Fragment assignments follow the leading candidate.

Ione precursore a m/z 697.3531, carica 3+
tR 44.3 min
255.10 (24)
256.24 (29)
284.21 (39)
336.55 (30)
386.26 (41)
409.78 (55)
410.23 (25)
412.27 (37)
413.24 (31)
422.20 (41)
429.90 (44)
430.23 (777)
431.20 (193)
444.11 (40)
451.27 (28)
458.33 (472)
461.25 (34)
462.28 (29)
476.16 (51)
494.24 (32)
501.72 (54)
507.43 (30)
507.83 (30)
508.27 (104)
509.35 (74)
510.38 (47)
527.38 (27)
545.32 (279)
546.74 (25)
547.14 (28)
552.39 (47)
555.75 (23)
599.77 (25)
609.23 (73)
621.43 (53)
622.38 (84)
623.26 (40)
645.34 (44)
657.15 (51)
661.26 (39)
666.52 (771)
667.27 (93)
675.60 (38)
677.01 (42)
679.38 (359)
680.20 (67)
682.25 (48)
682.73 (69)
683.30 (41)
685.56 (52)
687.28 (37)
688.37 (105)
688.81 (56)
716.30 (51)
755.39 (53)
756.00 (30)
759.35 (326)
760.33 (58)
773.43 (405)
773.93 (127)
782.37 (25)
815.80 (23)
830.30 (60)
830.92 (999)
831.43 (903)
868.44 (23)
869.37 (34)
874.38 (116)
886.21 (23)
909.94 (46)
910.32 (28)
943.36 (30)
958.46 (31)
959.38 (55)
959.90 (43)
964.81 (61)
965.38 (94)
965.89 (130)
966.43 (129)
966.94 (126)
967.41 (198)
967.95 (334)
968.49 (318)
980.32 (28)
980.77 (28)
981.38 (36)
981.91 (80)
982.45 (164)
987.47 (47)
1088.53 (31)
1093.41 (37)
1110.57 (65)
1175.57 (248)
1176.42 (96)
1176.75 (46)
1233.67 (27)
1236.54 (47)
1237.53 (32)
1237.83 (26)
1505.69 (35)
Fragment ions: 430.23: y4, 545.32: y5, 759.35: y7, 874.38: y8, 987.47: y9, 494.24: y9^2, 1088.53: y10, 1175.57: y11, 461.25: b1, 458.33: b6^2, 552.39: b8^2, 666.52: b10^2, 773.43: b12^2, 830.92: b13^2, 909.94: b15^2, 958.46: b16^2, 255.10: y2-NH3, 412.27: y4-H2O, 431.20: y4 isotope, 760.33: y7 isotope, 1176.42: y11 isotope
Peptide: (+304.21)-RPGGQDSTLDVN(+0.98)DTGPR
Match confidence: near certain
Mods: a TMTpro tag on the N-terminus and deamidation on N12 | Molecular formula: C79[13C]7H141N25[15N]2O33 | Error: +0.7 ppm | Share of listed intensity explained: 46% | Cleavages seen: 10 of 16 | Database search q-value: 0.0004 | From protein: N-acetylmuramoyl-L-alanine amidase (KY5_7686c, A0A291QMJ0) | Taxon: Streptomyces formicae | Measured neutral mass: 2089.037 Da

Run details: Origin (species): Streptomyces formicae. Sample details: material: whole-cell biomass; medium: SFM agar; time: 5 days growth. Enzyme: trypsin. Instrument used: Orbitrap Eclipse. Fragmentation used: CID. Expect fragment mass errors of up to 0.5 m/z.